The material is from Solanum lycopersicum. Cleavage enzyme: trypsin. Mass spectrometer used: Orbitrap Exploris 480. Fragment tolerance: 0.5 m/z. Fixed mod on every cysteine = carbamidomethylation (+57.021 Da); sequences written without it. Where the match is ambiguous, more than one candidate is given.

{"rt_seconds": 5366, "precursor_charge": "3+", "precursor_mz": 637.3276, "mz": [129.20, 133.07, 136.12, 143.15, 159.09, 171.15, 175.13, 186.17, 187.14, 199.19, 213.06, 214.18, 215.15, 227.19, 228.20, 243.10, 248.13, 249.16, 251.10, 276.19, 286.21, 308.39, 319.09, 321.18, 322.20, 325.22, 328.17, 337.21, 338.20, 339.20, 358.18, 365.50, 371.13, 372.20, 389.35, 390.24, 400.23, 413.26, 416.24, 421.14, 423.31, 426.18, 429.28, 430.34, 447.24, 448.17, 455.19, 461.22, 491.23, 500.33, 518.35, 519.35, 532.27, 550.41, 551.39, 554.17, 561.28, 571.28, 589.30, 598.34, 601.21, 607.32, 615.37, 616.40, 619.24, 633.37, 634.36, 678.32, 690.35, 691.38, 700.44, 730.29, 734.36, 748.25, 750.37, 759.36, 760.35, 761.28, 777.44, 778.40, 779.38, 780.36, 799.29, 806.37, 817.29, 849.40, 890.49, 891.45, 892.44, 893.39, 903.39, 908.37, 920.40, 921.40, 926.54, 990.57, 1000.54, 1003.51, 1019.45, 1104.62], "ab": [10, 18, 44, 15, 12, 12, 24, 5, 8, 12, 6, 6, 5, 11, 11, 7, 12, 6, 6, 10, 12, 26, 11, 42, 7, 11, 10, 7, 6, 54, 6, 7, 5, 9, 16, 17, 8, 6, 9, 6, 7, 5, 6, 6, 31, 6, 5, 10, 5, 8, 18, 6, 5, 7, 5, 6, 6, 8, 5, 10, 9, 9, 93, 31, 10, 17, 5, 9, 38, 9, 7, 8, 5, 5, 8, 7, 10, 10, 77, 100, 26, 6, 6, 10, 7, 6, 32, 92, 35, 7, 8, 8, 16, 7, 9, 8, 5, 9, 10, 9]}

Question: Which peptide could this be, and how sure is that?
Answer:
1. VADYTGAQNVLYPETIR - 0.99

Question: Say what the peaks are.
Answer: 778.40 (y6+), 615.37 (y5+), 891.45 (y7+), 136.12 (Imm-Y), 892.44 (y7+ 13C), 616.40 (y5+ 13C), 779.38 (y6+ 13C), 308.39 (y5++), 175.13 (y1+), 518.35 (y4+), 389.35 (y3+), 920.40 (b9+), 143.15 (a2+), 171.15 (b2+), 286.21 (b3+), 1019.45 (b10+), 806.37 (b8+), 598.34 (y5-NH3+), 607.32 (b6+), 1104.62 (y9+), 372.20 (y3-NH3+), 678.32 (b7+), 500.33 (y4-H2O+), 990.57 (y8+), 903.39 (b9-NH3+), 921.40 (b9+ 13C), 550.41 (b5+), 519.35 (y4+ 13C), 532.27 (b5-H2O+), 589.30 (b6-H2O+)

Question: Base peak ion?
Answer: You are looking at y6+ at m/z 778.40, which corresponds to the last 6 residues (YPETIR), charge 1+.

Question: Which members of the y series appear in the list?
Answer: y1, y3, y4, y5, y6, y7, y8 and y9.